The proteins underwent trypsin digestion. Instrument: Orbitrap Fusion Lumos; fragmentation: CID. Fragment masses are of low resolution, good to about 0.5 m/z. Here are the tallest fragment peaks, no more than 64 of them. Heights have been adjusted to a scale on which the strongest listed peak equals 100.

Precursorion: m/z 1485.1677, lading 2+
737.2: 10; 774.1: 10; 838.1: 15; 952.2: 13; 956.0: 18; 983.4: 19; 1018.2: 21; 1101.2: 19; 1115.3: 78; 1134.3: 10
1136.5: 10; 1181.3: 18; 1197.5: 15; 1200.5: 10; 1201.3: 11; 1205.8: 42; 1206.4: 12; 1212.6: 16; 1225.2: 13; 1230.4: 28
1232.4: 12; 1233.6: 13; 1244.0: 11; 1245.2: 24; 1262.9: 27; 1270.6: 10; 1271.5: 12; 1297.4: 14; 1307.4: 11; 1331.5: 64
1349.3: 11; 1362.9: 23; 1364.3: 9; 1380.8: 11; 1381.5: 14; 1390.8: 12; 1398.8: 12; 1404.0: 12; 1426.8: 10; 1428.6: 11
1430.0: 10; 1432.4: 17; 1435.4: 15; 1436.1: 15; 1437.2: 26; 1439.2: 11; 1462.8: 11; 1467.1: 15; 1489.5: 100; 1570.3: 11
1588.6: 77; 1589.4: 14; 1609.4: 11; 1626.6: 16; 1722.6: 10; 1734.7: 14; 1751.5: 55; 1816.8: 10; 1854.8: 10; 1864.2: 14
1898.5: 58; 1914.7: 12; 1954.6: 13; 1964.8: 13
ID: MLSINPENGDFYVGTTDYNTNGDIYR, probability 0.99
Modifications: none | Chemical formula: C129H189N33O46S | Theoretical neutral mass: 2968.3185 Da | Error: +0.8 ppm | Share of listed intensity explained: 52% | Cleavages seen: 13 of 25 | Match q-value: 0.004 | Measured neutral mass: 2968.321 Da | Order not fixed by the main ion series: M1-I4, P6-D10, N21-R26
Peaks accounted for:
737.2 → y6
838.1 → y7
952.2 → y8
1115.3 → y9
1230.4 → y10
1331.5 → y11
1432.4 → y12
1489.5 → y13
1588.6 → y14
1751.5 → y15
1898.5 → y16
1205.8 → y21++
1262.9 → y22++
1381.5 → b12
1854.8 → b17
1734.7 → y15-NH3
1200.5 → b11-H2O
1201.3 → b11-NH3
1364.3 → b12-NH3
1722.6 → b16-NH3